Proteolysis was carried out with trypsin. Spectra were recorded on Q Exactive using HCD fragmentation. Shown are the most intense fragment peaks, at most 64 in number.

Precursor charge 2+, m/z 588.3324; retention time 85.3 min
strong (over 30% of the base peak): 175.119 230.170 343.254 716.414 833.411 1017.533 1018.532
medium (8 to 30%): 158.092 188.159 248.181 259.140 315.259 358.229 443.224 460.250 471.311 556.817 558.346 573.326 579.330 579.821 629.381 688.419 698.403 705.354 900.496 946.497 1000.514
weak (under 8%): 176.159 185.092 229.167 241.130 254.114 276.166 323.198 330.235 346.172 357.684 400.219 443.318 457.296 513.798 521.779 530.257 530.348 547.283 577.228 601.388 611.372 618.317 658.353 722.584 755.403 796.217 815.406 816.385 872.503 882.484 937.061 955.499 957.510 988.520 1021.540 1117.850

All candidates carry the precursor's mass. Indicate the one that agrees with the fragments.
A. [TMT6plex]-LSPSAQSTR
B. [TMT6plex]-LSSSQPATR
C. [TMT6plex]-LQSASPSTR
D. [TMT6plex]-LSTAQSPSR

C

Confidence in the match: 99%
Matched peaks: 175.119 [y1]; 276.166 [y2]; 460.250 [y4]; 547.283 [y5]; 618.317 [y6]; 705.354 [y7]; 833.411 [y8]; 343.254 [b1]; 471.311 [b2]; 558.346 [b3]; 629.381 [b4]; 716.414 [b5]; 900.496 [b7]; 158.092 [y1-NH3]; 259.140 [y2-NH3]; 346.172 [y3-NH3]; 443.224 [y4-NH3]; 530.257 [y5-NH3]; 815.406 [y8-H2O]; 816.385 [y8-NH3]; 611.372 [b4-H2O]; 698.403 [b5-H2O]; 882.484 [b7-H2O]; 315.259 [a1]; 443.318 [a2]; 530.348 [a3]; 601.388 [a4]; 688.419 [a5]; 872.503 [a7]; 579.330 [precursor-H2O++]; 579.821 [precursor-NH3++]; 185.092 [internal SP]; 230.170 [tag ion]